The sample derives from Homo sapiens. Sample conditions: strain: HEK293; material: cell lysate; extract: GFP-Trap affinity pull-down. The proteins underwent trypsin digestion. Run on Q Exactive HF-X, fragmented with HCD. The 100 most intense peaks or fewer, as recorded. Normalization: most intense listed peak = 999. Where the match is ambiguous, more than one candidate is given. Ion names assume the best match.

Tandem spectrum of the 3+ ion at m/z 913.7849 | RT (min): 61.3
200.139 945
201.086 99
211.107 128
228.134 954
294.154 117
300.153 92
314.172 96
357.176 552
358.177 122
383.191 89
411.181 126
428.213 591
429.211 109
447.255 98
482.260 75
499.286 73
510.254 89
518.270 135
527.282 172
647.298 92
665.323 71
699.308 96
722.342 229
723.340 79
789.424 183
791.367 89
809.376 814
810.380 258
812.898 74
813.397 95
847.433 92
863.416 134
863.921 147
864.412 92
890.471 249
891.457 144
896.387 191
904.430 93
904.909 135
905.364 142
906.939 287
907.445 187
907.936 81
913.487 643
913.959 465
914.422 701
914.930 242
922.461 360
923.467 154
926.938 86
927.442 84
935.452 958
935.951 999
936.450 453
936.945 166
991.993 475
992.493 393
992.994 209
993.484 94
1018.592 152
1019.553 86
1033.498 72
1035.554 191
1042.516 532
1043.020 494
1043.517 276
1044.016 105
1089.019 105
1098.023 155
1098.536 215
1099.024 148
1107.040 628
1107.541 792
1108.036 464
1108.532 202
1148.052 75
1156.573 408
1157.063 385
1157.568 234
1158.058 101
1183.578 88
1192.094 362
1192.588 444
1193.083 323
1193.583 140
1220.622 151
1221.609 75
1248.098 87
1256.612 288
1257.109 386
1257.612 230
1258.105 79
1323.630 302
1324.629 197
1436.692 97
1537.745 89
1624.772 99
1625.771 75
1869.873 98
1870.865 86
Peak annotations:
m/z 518.270: y4
m/z 789.424: y7 +GTL
m/z 890.471: y8 +T
m/z 1220.622: y11 +SDK
m/z 1323.630: y12 +C
m/z 1537.745: y14 +TI
m/z 1624.772: y15 +S
m/z 812.898: y15++
m/z 863.416: y16++ +T
m/z 906.939: y17++ +S
m/z 1869.873: y18 +G
m/z 935.452: y18++
m/z 991.993: y19++ +L
m/z 1042.516: y20++ +T
m/z 1107.040: y21++ +E
m/z 1156.573: y22++ +V
m/z 1192.094: y23++ +A
m/z 1256.612: y24++ +E
m/z 228.134: b2 +NL
m/z 357.176: b3 +E
m/z 428.213: b4 +A
m/z 527.282: b5 +V
m/z 926.938: y18-NH3++
m/z 1033.498: y20-H2O++
m/z 1098.023: y21-H2O++
m/z 211.107: b2-NH3
m/z 411.181: b4-NH3
m/z 510.254: b5-NH3
m/z 200.139: a2
m/z 499.286: a5
m/z 201.086: internal-EA
m/z 300.153: internal-EAV
m/z 314.172: internal-LEA
m/z 358.177: b3 iso1
m/z 813.397: y15++ iso1
m/z 863.921: y16++ iso1
m/z 907.445: y17++ iso1
m/z 927.442: y18-NH3++ iso1
m/z 935.951: y18++ iso1
m/z 936.450: y18++ iso2
m/z 936.945: y18++ iso3
m/z 992.493: y19++ iso1
m/z 992.994: y19++ iso2
m/z 1043.020: y20++ iso1
m/z 1043.517: y20++ iso2
m/z 1044.016: y20++ iso3
m/z 1107.541: y21++ iso1
m/z 1108.036: y21++ iso2
m/z 1108.532: y21++ iso3
m/z 1192.588: y23++ iso1
m/z 1193.083: y23++ iso2
m/z 1193.583: y23++ iso3
m/z 1257.109: y24++ iso1
m/z 1257.612: y24++ iso2
m/z 1258.105: y24++ iso3
m/z 1324.629: y12 iso1
m/z 1625.771: y15 iso1
m/z 1870.865: y18 iso1
Best match: NLEAVETLGSTSTICSDKTGTLTQNR [99%]
Modified residues: none; Monoisotopic mass: 2738.3393 Da; Explained intensity: 68%; Cleavages seen: 16 of 25; Order not shown by the fragments: N1-L2, T13-I14, S16-K18, G20-L22, T23-R26